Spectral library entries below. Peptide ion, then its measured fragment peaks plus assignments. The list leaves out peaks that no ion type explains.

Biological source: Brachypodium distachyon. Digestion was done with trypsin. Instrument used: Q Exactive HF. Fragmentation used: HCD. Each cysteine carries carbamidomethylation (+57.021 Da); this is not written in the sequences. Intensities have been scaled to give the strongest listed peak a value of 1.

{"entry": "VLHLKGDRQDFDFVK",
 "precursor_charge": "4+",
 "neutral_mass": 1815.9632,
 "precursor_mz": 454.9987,
 "data": [[110.07,0.58,"imm H"],[120.08,0.77,"imm F"],[129.10,0.65,"y1-H2O"],[130.09,0.60,"y1-NH3"],[147.11,0.72,"y1"],[185.16,0.43,"a2"],[213.16,0.08,"b2"],[223.16,0.38,"int. LH-CO"],[235.11,0.03,"int. DF-CO"],[242.19,0.04,"int. LK"],[246.18,0.18,"y2"],[251.15,1.00,"int. LH"],[263.10,0.04,"int. DF"],[350.22,0.14,"b3"],[364.23,0.21,"int. LHL"],[393.25,0.23,"y3"],[410.17,0.04,"int. FDF"],[508.28,0.07,"y4"],[535.61,0.24,"y13³⁺"],[573.31,0.18,"y14³⁺"],[581.82,0.04,"b10²⁺"],[613.79,0.18,"y10²⁺"],[655.35,0.07,"y5"],[677.84,0.19,"y11²⁺"],[712.87,0.12,"b12²⁺"],[725.87,0.04,"y12-NH3²⁺"],[734.38,0.28,"y12²⁺"],[786.40,0.04,"b13²⁺"],[1208.56,0.03,"y10-H2O"]]}
ID confidence: 0.99

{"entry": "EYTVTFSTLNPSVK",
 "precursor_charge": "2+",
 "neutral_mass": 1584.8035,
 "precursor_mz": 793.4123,
 "data": [[120.08,0.19,"imm F"],[129.10,1.00,"y1-H2O"],[130.09,0.07,"y1-NH3"],[136.08,0.16,"imm Y"],[147.11,0.15,"y1"],[173.13,0.17,"int. TV-CO"],[201.12,0.14,"int. TV"],[246.18,0.05,"y2"],[265.12,0.43,"a2"],[275.10,0.14,"b2-H2O"],[284.16,0.13,"int. PSV"],[293.11,0.22,"b2"],[302.17,0.07,"int. TVT"],[376.15,0.40,"b3-H2O"],[394.16,0.16,"b3"],[412.26,0.06,"y4-H2O"],[430.27,0.61,"y4"],[475.22,0.09,"b4-H2O"],[544.30,0.17,"y5"],[576.27,0.12,"b5-H2O"],[657.40,0.09,"y6"],[758.45,0.16,"y7"],[845.47,0.34,"y8"],[992.54,0.28,"y9"],[1093.59,0.44,"y10"],[1192.65,0.08,"y11"],[1293.69,0.08,"y12"]]}
ID confidence: 0.99

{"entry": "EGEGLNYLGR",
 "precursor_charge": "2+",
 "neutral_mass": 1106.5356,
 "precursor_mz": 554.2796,
 "data": [[136.08,0.81,"imm Y"],[143.12,0.36,"int. GL-CO"],[158.09,0.15,"y1-NH3"],[169.06,0.39,"b2-H2O"],[171.11,0.42,"int. GL"],[175.12,0.79,"y1"],[187.07,0.67,"b2"],[228.13,0.26,"int. LN"],[232.14,0.64,"y2"],[298.10,0.14,"b3-H2O"],[345.23,0.41,"y3"],[355.12,0.51,"b4-H2O"],[508.28,0.49,"y4"],[605.30,0.14,"y5-NH3"],[622.33,1.00,"y5"],[735.42,0.17,"y6"],[792.44,0.49,"y7"]]}
ID confidence: 0.99

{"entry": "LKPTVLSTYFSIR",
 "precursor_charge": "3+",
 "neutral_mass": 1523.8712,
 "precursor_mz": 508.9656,
 "data": [[120.08,0.40,"imm F"],[129.11,0.07,"imm R"],[136.08,0.85,"imm Y"],[158.09,0.05,"y1-NH3"],[161.09,0.04,"int. ST-CO"],[171.08,0.04,"int. ST-H2O"],[171.11,0.18,"int. PT-CO"],[173.13,0.10,"int. TV-CO"],[175.12,0.27,"y1"],[181.10,0.31,"int. PT-H2O"],[189.09,0.08,"int. ST"],[199.11,0.21,"int. PT"],[201.12,0.10,"int. TV"],[225.16,0.04,"b2-NH3"],[237.12,0.20,"int. TY-CO"],[242.19,0.17,"b2"],[265.12,0.04,"int. TY"],[270.18,0.05,"b5²⁺"],[271.18,0.06,"y2-NH3"],[280.17,0.34,"int. PTV-H2O"],[283.14,0.08,"int. YF-CO"],[288.20,0.08,"y2"],[298.18,0.35,"int. PTV"],[311.14,0.04,"int. YF"],[358.21,0.04,"y3-NH3"],[375.23,0.54,"y3"],[411.26,0.22,"int. PTVL"],[426.27,0.03,"int. KPTV"],[505.28,0.08,"y4-NH3"],[522.30,1.00,"y4"],[539.35,0.09,"b5"],[685.37,0.49,"y5"],[721.46,0.04,"b7-H2O"],[786.41,0.25,"y6"],[822.51,0.05,"b8-H2O"],[840.51,0.03,"b8"],[855.43,0.04,"y7-H2O"],[873.45,0.28,"y7"],[986.53,0.09,"y8"]]}
ID confidence: 0.98

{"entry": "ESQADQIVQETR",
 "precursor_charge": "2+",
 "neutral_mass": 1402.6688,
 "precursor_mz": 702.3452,
 "data": [[158.09,0.11,"y1-NH3"],[175.12,1.00,"y1"],[199.07,0.12,"b2-H2O"],[276.17,0.26,"y2"],[287.13,0.07,"int. SQA"],[315.13,0.13,"int. QAD"],[327.13,0.47,"b3-H2O"],[345.14,0.10,"b3"],[398.17,0.13,"b4-H2O"],[405.21,0.20,"y3"],[513.20,0.15,"b5-H2O"],[515.26,0.10,"y4-H2O"],[533.27,0.43,"y4"],[632.34,0.66,"y5"],[745.42,0.32,"y6"],[856.45,0.08,"y7-NH3"],[873.48,0.26,"y7"],[988.50,0.35,"y8"],[1059.55,0.31,"y9"]]}
ID confidence: 0.99